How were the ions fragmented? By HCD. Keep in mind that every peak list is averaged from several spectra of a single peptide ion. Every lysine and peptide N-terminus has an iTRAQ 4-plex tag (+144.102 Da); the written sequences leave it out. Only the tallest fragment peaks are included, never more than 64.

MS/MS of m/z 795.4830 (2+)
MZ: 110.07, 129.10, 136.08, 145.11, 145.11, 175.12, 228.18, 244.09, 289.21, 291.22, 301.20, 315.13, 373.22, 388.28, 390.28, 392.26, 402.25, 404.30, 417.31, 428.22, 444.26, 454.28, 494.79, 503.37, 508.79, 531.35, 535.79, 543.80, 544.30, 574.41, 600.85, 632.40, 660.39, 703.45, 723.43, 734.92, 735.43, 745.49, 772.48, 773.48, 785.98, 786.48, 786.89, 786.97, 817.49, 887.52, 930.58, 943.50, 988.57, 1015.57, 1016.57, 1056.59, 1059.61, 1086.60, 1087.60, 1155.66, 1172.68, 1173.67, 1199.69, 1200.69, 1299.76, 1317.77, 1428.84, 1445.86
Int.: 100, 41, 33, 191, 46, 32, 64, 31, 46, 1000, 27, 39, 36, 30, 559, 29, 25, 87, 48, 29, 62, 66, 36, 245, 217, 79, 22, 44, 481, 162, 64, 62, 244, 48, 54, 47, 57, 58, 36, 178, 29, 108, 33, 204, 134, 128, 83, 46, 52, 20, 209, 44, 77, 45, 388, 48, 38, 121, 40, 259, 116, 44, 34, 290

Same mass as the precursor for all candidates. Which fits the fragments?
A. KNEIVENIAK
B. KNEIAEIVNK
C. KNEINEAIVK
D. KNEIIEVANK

Which one? C, KNEINEAIVK. The counts of b and y ions that match are 10 for A, 12 for B, 22 for C and 11 for D.

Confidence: 99%
Annotated peaks: {"y1": 291.22, "y2": 390.28, "y3": 503.37, "y4": 574.41, "y5": 703.45, "y6": 817.49, "y7": 930.58, "y8": 1059.61, "y9": 1173.67, "b1": 417.31, "b2": 531.35, "b3": 660.39, "b4": 773.48, "b5": 887.52, "b5++": 444.26, "b6": 1016.57, "b6++": 508.79, "b7": 1087.60, "b7++": 544.30, "b8": 1200.69, "b8++": 600.85, "b9": 1299.76, "y9-H2O": 1155.66, "b7-NH3++": 535.79, "a3": 632.40, "a4": 745.49, "a6": 988.57, "a8": 1172.68, "prec-H2O++": 786.48, "prec-NH3++": 786.97, "internal-NE": 244.09, "internal-NEA": 315.13, "internal-INEA": 428.22, "intact tag": 145.11}